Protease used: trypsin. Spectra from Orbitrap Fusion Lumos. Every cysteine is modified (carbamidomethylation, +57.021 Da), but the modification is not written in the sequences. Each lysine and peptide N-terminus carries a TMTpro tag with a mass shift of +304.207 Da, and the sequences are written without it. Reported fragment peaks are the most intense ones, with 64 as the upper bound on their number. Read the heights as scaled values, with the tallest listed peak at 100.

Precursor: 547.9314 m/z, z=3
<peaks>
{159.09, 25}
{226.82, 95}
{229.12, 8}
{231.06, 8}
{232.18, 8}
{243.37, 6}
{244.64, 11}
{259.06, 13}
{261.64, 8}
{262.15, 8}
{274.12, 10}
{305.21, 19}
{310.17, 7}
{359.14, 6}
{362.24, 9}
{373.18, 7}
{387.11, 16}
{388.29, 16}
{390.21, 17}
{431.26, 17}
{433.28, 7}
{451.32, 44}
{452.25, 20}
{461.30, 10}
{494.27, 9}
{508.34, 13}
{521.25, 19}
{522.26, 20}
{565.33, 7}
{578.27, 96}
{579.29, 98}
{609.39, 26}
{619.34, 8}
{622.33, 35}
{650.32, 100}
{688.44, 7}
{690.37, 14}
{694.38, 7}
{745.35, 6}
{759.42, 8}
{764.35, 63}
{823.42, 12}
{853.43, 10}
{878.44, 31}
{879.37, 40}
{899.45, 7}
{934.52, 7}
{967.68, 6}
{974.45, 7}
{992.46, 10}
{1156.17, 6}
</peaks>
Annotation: 262.15 y2, 390.21 y3, 521.25 y4, 578.27 y5, 764.35 y6, 879.37 y7, 992.46 y8, 362.24 b1, 522.26 b2, 579.29 b3, 650.32 b4, 878.44 b6, 373.18 y3-NH3, 974.45 y8-H2O, 494.27 a2, 622.33 a4, 229.12 int(LD), 359.14 int(DWG), 159.09 immonium W, 305.21 intact tag
Ranked matches:
1. GCGALDWGMQSR | 99%
Precursor mass error: -0.0 ppm
Share of listed intensity explained: 59%
Bond coverage: 10 of 11
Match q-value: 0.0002
Precursor neutral mass: 1640.772 Da
Order not shown by the fragments: S11-R12